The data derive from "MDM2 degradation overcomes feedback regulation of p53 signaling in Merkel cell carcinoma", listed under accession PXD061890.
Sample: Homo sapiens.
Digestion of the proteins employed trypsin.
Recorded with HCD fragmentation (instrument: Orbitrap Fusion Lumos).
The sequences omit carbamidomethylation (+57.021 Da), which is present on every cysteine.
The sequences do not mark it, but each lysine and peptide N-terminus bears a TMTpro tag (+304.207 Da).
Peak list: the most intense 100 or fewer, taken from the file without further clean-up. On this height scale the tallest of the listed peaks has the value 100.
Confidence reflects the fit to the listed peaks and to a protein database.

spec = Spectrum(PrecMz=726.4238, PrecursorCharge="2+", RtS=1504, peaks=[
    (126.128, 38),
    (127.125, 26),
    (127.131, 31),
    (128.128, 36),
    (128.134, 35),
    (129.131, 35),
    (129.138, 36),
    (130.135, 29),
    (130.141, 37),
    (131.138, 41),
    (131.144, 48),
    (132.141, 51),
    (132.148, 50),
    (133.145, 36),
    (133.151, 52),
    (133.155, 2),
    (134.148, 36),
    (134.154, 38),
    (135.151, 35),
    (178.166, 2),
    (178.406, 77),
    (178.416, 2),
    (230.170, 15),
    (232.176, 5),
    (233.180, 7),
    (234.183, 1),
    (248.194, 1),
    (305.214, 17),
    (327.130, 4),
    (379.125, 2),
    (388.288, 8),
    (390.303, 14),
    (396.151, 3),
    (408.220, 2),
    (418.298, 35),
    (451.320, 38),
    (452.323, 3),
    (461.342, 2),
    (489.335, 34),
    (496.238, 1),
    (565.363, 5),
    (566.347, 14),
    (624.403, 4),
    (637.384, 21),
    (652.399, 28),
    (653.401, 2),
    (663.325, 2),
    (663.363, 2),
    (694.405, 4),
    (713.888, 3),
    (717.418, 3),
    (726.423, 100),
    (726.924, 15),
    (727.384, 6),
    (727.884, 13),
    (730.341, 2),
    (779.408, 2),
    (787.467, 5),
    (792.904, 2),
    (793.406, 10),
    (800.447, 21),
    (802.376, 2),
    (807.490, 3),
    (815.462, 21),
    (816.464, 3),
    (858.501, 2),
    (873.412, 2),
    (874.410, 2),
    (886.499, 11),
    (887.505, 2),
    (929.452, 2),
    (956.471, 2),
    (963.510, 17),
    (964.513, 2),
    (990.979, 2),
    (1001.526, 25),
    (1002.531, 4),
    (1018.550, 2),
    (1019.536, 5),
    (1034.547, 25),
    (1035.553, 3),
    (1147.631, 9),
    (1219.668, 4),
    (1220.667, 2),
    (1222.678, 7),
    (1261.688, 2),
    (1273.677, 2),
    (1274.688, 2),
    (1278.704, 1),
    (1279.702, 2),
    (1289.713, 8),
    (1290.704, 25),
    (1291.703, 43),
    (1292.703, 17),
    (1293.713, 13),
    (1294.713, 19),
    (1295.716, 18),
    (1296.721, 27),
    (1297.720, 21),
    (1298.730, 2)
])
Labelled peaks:
451.320 → y1 +K
566.347 → y2 +D
637.384 → y3 +A
800.447 → y4 +Y
963.510 → y5 +Y
1034.547 → y6 +A
418.298 → b1 +L
489.335 → b2 +A
652.399 → b3 +Y
815.462 → b4 +Y
886.499 → b5 +A
1001.526 → b6 +D
390.303 → a1
461.342 → a2
624.403 → a3
787.467 → a4
858.501 → a5
717.418 → precursor-H2O++
726.423 → precursor++
305.214 → intact tag
126.128 → reporter ion
127.125 → reporter ion
127.131 → reporter ion
128.128 → reporter ion
128.134 → reporter ion
129.131 → reporter ion
129.138 → reporter ion
130.135 → reporter ion
130.141 → reporter ion
131.138 → reporter ion
131.144 → reporter ion
132.141 → reporter ion
132.148 → reporter ion
133.145 → reporter ion
133.151 → reporter ion
133.155 → reporter ion
134.148 → reporter ion
134.154 → reporter ion
135.151 → reporter ion
452.323 → y1 M+1
653.401 → b3 M+1
726.924 → precursor++ M+1
816.464 → b4 M+1
887.505 → b5 M+1
964.513 → y5 M+1
1002.531 → b6 M+1
1035.553 → y6 M+1
Candidate peptides:
* LAYYADK (confidence 99%)
Modified residues: only the fixed ones
Formula: C56[13C]14H108N10[15N]4O18
Bonds covered: 6 of 6
Protein's organism: Homo sapiens
Stretches of unproven order: none